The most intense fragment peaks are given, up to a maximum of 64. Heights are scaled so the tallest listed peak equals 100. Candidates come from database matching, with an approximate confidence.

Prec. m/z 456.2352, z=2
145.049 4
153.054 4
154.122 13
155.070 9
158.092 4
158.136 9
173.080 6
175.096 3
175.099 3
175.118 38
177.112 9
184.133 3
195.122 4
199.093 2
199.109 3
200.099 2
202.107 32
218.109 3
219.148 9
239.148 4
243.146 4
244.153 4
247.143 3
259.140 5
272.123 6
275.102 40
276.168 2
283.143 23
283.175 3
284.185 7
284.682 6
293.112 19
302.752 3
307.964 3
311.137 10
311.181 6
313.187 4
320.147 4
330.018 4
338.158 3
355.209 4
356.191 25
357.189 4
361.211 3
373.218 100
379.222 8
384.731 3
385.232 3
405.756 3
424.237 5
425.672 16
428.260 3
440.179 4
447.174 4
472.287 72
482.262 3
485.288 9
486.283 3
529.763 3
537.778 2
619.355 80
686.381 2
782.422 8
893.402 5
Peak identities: {"y1+ +R": 175.118, "y2+ +T": 276.168, "y3+ +P": 373.218, "y4+ +V": 472.287, "y5+ +F": 619.355, "y6+ +Y": 782.422, "b2+ +(+42.01)-SY": 293.112, "b3+ +F": 440.179, "y1-NH3+": 158.092, "y2-NH3+": 259.140, "y3-H2O+": 355.209, "y3-NH3+": 356.191, "b2-H2O+": 275.102, "internal-PT": 199.109, "internal-FV-CO": 219.148, "internal-FV": 247.143, "internal-YF-CO": 283.143, "internal-YF": 311.137}
Top candidate: (+42.01)-SYFVPTR
Conf.: 0.99
Modifications: acetylation on the N-terminus
Formula: C43H62N10O12
Calculated monoisotopic mass: 910.4549 Da
Precursor mass error: +1.1 ppm
Cleavages seen: 6 of 6
Protein match: CBS domain-containing protein (CHLRE_12g484350v5, A0A2K3D1M9)
Stretches of unproven order: none

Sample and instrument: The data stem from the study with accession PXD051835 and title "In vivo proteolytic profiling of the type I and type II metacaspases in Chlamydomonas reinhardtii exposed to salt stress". Sample origin: Chlamydomonas reinhardtii. Sample conditions: material: cells; extract: N-terminal peptides enriched by strong cation exchange; mix: wild type (light label) and metacaspase mutant (heavy label). Digested with trypsin. Instrument used: Q Exactive HF. Fragmentation used: HCD.